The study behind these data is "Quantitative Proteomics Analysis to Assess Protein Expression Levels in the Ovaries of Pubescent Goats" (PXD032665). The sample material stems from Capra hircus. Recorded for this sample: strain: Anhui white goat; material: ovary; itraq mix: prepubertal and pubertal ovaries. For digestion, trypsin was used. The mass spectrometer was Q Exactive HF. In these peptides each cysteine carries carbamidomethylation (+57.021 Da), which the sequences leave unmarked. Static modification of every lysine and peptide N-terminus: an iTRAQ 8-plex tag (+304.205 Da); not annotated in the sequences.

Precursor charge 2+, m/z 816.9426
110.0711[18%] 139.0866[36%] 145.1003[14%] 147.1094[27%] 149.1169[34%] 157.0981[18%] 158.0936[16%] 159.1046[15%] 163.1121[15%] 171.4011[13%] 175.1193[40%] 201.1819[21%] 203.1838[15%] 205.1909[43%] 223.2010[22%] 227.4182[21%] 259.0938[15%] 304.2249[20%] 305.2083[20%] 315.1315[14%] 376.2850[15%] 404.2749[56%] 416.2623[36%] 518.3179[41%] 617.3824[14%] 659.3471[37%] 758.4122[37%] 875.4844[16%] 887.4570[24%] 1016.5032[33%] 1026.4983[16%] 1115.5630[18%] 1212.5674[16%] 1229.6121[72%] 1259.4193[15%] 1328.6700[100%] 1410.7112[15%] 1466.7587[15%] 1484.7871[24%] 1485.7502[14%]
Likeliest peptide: VNVEEVGGEALGR 0.99
Mods: only the fixed ones
Monoisotopic mass: 1631.8786 Da
Mass error: -4.8 ppm
Share of listed intensity explained: 49%
Cleavages seen: 8 of 12
Observed mass: 1631.871 Da
Ions assigned: 157.0981 (internal-VG), 158.0936 (y1-NH3), 175.1193 (y1), 259.0938 (internal-EE), 315.1315 (internal-GGEA), 376.2850 (a1), 404.2749 (b1), 416.2623 (y4), 518.3179 (b2), 617.3824 (b3), 659.3471 (y7), 758.4122 (y8), 875.4844 (b5), 887.4570 (y9), 1016.5032 (y10), 1115.5630 (y11), 1212.5674 (y12-NH3), 1229.6121 (y12)